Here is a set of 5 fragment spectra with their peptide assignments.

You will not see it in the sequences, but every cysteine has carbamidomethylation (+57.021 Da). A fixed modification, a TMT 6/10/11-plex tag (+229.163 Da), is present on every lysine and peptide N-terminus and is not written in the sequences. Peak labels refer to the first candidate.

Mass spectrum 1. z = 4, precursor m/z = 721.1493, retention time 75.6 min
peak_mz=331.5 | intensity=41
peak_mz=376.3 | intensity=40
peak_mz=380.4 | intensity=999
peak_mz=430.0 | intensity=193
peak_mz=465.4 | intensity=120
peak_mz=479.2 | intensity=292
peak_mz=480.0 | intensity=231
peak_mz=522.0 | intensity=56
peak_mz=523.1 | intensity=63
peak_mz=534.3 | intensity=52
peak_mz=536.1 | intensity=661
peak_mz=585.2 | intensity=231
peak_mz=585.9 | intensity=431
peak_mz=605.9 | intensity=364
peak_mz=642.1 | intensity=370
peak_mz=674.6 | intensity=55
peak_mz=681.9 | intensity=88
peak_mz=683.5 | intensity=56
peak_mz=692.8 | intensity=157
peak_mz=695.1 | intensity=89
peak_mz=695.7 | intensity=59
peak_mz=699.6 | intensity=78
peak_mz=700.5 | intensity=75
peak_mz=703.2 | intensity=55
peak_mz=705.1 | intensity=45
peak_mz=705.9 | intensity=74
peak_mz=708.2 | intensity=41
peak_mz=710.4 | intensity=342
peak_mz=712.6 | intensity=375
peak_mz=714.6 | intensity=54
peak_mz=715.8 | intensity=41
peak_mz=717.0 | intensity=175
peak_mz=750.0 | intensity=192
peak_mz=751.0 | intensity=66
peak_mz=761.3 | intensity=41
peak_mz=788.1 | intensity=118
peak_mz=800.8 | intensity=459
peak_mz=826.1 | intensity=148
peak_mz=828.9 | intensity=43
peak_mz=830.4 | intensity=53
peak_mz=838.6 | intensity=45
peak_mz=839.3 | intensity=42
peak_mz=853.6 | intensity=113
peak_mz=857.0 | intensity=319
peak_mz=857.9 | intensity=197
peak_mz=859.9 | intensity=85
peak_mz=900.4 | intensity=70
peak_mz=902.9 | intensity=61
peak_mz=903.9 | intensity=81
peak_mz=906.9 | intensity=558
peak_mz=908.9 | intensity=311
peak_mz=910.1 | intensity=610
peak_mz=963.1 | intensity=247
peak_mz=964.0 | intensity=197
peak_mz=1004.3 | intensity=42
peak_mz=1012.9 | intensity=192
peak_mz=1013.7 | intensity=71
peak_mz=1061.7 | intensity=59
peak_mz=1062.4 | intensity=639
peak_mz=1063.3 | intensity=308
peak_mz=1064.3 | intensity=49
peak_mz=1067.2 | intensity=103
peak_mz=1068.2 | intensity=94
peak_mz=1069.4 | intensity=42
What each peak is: y13(2+) (750.0) | y14(2+) (800.8) | y15(2+) (857.0) | y16(2+) (906.9) | y17(2+) (963.1) | y18(2+) (1012.9) | y19(2+) (1062.4) | b3(2+) (380.4) | b4(2+) (430.0) | b5(2+) (479.2) | b6(2+) (536.1) | b8(2+) (642.1) | b9(2+) (692.8) | b12(3+) (605.9) | b18(3+) (788.1) | b19(3+) or y7 (826.1) | prec-18(4+) (717.0)
Putative peptide: KGDVVIVLTGW[Dioxidation]RPGSGFTNTMR
Assignment confidence: 85%
Not ruled out: none of these - 15%
Molecular formula: C122[13C]8H211N33[15N]2O36S; Species: Mus musculus

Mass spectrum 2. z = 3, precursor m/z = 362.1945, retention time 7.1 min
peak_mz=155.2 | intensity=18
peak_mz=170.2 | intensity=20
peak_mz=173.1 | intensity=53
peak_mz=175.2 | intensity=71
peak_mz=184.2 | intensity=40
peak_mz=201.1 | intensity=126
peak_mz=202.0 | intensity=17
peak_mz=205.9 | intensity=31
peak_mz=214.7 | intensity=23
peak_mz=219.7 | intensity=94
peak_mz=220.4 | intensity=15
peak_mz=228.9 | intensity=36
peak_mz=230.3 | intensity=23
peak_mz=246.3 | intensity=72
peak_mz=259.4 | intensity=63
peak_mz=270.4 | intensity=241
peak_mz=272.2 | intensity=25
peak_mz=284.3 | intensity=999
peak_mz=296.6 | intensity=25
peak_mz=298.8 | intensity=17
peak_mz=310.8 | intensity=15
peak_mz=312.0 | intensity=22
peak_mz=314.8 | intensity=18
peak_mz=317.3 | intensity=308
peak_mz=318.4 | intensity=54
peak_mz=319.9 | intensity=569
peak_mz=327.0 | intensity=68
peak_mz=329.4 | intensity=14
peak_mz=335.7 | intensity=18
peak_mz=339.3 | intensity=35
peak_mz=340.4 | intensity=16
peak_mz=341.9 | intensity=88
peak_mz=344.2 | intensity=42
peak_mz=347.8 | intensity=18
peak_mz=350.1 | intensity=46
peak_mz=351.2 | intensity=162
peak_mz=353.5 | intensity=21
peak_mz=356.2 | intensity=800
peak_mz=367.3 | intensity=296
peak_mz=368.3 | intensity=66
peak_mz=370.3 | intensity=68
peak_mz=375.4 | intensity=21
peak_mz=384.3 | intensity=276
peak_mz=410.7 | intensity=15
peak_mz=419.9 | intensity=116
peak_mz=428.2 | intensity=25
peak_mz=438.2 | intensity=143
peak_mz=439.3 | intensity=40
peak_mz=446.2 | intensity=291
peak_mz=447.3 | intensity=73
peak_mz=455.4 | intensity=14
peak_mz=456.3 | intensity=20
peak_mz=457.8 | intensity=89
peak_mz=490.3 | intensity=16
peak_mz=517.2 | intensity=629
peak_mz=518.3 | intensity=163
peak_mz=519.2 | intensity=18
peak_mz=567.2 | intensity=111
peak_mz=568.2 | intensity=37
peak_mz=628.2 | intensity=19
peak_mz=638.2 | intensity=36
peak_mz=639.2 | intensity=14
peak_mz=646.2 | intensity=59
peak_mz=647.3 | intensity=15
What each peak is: y1 (175.2) | y2 (246.3) | y3 (317.3) | y4 (446.2) | y5 (517.2) | y5(2+) (259.4) | y6 (646.2) | b1 (367.3) | b2 (438.2) | b2(2+) (219.7) | b3 (567.2) | b3(2+) (284.3) | b4 (638.2) | b4(2+) (319.9) | b5(2+) (384.3) | b6(2+) (419.9) | a1 (339.3) | prec-18(3+) (356.2) | b1+i (368.3) | b2+i (439.3) | y4+i (447.3) | y5+i (518.3) | b3+i (568.2) | b4+i (639.2) | y6+i (647.3)
Putative peptide: HAEAEAAR with an M+1 precursor
Assignment confidence: 90%
Not ruled out: none found
Molecular formula: C42[13C]4H75N14[15N]O15; Species: Mus musculus

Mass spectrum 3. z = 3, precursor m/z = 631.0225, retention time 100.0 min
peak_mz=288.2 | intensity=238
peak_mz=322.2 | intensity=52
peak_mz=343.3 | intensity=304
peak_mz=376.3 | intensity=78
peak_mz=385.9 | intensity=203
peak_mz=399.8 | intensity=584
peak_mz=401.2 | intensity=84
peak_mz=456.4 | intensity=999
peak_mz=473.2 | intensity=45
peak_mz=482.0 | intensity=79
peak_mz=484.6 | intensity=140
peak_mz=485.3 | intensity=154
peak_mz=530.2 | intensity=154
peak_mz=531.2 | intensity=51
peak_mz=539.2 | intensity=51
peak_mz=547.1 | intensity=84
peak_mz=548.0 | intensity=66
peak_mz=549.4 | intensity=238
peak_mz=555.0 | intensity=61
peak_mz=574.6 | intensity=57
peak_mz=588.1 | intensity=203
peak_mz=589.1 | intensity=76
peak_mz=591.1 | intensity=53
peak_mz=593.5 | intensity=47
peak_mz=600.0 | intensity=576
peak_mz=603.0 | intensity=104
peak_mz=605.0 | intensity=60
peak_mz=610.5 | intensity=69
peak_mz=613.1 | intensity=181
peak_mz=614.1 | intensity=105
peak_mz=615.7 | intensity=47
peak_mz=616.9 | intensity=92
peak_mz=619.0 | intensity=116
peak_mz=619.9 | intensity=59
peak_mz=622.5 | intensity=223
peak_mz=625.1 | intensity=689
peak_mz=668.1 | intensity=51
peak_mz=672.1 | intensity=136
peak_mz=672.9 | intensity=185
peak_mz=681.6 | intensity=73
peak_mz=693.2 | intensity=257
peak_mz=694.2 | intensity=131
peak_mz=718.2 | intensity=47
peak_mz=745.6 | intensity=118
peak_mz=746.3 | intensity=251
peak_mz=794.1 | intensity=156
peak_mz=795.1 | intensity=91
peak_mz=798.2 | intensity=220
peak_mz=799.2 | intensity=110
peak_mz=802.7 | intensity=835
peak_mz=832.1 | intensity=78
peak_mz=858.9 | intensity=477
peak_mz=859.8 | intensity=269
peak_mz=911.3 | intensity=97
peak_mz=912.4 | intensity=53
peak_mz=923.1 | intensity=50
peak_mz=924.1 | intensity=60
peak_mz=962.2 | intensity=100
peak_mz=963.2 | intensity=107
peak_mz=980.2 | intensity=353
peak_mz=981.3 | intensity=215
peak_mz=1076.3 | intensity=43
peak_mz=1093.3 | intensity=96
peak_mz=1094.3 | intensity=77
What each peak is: y3 (401.2) | y4 (530.2) | y5 (693.2) | y6 (794.1) | y8 (980.2) | y9 (1093.3) | y9(2+) (547.1) | b3 (588.1) | b5 (798.2) | b6 (911.3) | b7(2+) (484.6) | b8(2+) (549.4) | b9(2+) (600.0) | b11(2+) (746.3) | b12(2+) (802.7) | b13(2+) (858.9) | b4-17 (668.1) | prec-18(3+) (625.1) | y4+i (531.2) | b3+i (589.1) | y5+i (694.2) | y6+i (795.1) | b5+i (799.2) | b6+i (912.4) | y8+i (981.3) | y9+i (1094.3)
Putative peptide: PFNPLLGETYELIR
Assignment confidence: 99%
Not ruled out: none found
Molecular formula: C86[13C]4H140N19[15N]O24; Species: Mus musculus

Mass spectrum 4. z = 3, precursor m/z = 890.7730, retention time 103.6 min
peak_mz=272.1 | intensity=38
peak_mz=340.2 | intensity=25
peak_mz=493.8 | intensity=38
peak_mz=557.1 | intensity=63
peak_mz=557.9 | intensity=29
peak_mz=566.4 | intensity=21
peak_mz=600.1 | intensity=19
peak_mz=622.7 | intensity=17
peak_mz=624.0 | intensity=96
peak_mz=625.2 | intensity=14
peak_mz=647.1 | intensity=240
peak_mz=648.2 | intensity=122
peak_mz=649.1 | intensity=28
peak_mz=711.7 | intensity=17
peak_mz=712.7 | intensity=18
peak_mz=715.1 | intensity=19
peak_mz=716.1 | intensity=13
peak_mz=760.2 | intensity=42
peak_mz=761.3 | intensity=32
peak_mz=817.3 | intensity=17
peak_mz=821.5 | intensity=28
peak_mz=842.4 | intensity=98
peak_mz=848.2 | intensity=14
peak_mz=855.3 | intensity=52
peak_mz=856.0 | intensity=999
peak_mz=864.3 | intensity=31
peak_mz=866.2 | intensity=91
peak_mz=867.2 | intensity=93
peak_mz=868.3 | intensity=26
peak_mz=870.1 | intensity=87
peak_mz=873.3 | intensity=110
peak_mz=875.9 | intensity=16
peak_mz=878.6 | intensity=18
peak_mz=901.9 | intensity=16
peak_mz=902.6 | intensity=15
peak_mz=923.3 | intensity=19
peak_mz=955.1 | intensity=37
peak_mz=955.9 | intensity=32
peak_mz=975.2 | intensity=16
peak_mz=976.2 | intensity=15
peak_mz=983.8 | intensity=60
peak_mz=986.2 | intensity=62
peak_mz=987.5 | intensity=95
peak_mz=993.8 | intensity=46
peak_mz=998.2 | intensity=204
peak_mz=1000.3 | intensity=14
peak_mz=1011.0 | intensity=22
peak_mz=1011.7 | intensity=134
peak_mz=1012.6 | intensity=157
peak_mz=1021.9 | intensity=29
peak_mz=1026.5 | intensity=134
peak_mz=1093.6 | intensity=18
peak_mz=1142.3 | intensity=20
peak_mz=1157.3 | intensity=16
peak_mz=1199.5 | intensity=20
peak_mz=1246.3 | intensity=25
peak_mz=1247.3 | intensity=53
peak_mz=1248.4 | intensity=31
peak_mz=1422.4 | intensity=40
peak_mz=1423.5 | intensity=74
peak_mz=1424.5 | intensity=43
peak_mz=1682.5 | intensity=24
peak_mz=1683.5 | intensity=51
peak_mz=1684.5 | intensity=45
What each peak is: y2 (272.1) | y5 (647.1) | y8 (986.2) | y8(2+) (493.8) | y10 (1246.3) | y10(2+) (624.0) | b6 (866.2) | b11 (1422.4) | b13 (1682.5) | b13(2+) (842.4) | b15(2+) (955.1) | b16(2+) (1011.7) | b20(2+) (1247.3) | y17-18(2+) (993.8) | y5+i (648.2)
Putative peptide: VYATTTPESDQPYPELPYDPR with an M+2 precursor
Assignment confidence: 90%
Not ruled out: none found
Molecular formula: C118[13C]4H179N26[15N]O40; Species: Mus musculus

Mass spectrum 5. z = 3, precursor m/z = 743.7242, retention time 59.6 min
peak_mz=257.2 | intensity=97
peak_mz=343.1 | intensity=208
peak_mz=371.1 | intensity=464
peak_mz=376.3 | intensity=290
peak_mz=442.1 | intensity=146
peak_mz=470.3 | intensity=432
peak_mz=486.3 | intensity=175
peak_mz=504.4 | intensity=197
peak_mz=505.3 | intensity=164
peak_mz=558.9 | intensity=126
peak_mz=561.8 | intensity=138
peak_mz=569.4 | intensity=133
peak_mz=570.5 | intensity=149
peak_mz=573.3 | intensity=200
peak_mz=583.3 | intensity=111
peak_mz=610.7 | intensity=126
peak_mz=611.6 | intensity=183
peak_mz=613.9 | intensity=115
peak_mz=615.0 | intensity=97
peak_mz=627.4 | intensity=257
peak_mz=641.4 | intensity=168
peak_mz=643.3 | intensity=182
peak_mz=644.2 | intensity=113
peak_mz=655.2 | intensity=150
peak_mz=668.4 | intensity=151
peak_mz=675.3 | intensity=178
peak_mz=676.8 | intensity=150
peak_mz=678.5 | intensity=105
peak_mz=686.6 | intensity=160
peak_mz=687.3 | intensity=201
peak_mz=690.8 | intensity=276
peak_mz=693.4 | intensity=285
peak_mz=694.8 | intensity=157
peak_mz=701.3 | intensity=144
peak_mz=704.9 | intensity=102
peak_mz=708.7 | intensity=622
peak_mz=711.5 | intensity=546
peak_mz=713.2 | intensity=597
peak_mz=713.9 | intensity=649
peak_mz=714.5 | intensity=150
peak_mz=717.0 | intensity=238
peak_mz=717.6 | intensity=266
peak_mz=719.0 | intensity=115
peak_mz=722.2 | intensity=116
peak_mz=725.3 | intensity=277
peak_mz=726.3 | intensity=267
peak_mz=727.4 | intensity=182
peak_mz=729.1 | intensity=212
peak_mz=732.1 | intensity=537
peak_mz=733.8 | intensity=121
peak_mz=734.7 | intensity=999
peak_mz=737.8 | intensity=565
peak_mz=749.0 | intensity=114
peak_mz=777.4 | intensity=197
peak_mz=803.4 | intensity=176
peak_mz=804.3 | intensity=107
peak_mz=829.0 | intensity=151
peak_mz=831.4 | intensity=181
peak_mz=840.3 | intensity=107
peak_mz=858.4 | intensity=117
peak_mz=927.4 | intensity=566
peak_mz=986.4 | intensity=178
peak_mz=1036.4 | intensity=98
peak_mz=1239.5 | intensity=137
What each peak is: y1 (376.3) | y2 (504.4) | y4 (675.3) | y5 (732.1) | y6 (803.4) | y12(2+) (694.8) | b5 (711.5) | b6 (840.3) | b9(2+) (570.5) | b10(2+) (613.9) | b12(2+) (713.2) | b13(2+) (749.0) | b14(2+) (777.4) | b17(2+) (927.4) | y2-18 (486.3) | b5-18 (693.4) | prec-18(3+) (737.8) | y6+i (804.3)
Putative peptide: TPPGEELADSQAAGGNQK with an M+1 precursor
Assignment confidence: 90%
Not ruled out: none found
Molecular formula: C88[13C]8H156N24[15N]2O34

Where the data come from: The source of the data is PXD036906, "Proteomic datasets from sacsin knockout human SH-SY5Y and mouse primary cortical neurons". Derived from Mus musculus. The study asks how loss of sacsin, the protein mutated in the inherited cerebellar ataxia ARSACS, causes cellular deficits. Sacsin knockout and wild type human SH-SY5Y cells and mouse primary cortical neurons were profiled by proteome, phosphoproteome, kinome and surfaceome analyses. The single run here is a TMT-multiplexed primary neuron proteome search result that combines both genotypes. Lysates acetone precipitated, reduced, alkylated, trypsin digested, TMT labelled and mixed, high pH reversed-phase fractionated into 24 concatenated fractions; nanoLC C18 on Orbitrap Fusion Lumos in SPS-MS3 mode. Digest: trypsin. Fragmentation = CID. Fragment tolerance: 0.5 m/z.